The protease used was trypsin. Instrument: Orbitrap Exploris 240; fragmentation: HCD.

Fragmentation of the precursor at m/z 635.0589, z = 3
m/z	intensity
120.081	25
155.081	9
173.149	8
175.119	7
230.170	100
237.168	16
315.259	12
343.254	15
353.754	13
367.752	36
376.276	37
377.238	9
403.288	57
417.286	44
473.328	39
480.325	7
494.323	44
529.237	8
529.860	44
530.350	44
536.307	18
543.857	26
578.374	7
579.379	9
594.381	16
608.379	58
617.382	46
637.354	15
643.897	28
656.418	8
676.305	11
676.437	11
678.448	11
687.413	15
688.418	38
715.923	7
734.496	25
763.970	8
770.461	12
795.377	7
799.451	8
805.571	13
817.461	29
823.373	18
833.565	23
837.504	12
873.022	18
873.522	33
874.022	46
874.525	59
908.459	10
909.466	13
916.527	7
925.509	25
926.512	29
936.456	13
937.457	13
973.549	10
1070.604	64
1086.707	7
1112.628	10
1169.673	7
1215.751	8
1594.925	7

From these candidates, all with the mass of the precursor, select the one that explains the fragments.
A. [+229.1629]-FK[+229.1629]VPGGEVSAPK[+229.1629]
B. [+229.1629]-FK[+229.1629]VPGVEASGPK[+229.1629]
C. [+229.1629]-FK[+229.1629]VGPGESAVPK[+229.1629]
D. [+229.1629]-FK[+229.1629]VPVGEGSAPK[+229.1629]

[+229.1629]-FK[+229.1629]VPGVEASGPK[+229.1629], choice B.

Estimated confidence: 99%
Explained peaks: F immonium = 120.081 | int. PG = 155.081 | tag ion = 230.170 | y2++ = 237.168 | b2++ = 367.752 | y1 = 376.276 | b1 = 377.238 | b3++ = 417.286 | y2 = 473.328 | b5++ = 494.323 | y3 = 530.350 | b6++ = 543.857 | b7++ = 608.379 | y4 = 617.382 | b8++ = 643.897 | b9++ = 687.413 | y5 = 688.418 | b10++ = 715.923 | b2 = 734.496 | y11++ = 763.970 | y6-H2O = 799.451 | a3 = 805.571 | y6 = 817.461 | b3 = 833.565 | y7 = 916.527 | y8 = 973.549 | y9 = 1070.604 | b6 = 1086.707 | y10 = 1169.673 | b7 = 1215.751